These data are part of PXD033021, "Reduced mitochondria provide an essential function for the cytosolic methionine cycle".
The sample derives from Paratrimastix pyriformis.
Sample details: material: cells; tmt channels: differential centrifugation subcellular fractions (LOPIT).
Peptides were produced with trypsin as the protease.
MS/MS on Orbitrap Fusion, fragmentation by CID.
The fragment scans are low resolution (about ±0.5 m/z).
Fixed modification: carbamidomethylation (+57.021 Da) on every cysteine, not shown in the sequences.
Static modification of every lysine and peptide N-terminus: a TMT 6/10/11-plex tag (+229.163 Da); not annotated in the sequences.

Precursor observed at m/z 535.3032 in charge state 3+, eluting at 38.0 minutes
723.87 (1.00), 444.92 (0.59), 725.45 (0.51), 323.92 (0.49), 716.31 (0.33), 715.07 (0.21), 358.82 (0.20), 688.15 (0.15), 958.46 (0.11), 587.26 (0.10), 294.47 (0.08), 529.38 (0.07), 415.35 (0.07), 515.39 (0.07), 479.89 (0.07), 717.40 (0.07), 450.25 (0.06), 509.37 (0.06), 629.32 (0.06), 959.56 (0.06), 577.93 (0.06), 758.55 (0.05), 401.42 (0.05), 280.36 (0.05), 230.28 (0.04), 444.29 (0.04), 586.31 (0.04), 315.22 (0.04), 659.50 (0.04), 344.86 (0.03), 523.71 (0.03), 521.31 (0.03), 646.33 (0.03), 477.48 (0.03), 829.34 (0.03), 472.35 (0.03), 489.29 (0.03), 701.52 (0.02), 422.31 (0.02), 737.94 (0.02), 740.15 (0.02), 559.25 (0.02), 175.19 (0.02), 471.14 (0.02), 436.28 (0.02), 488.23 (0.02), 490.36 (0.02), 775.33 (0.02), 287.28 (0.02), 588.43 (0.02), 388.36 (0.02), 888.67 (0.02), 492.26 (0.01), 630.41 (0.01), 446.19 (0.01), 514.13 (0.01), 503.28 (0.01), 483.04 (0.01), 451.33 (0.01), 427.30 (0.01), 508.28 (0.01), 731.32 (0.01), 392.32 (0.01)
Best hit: GYHEIEGGKR, 99%
Formula: C65[13C]8H116N18[15N]2O20
Calculated monoisotopic mass: 1602.8884 Da
Precursor mass error: -0.4 ppm
Cleavages seen: 7 of 9
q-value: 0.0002
Protein match: V-type proton ATPase subunit a (PAPYR_10425, A0ABQ8U8U1)
Location: 659-668
Organism: Paratrimastix pyriformis
Annotated peaks: y6++ 444.92, y4++ 323.92, b4+ 716.31, b9++ 715.07, b4++ 358.82, a4+ 688.15, b6+ 958.46, b3+ 587.26, b5++ 415.35, y2-NH3+ 515.39, b6++ 479.89, b4+ 13C 717.40, b2+ 450.25, y7++ 509.37, y4-NH3+ 629.32, b6+ 13C 959.56, y8++ 577.93, y9++ 659.50, y4+ 646.33, b5+ 829.34, a2+ 422.31, b3+ 13C 588.43, y4-NH3+ 13C 630.41, b2+ 13C 451.33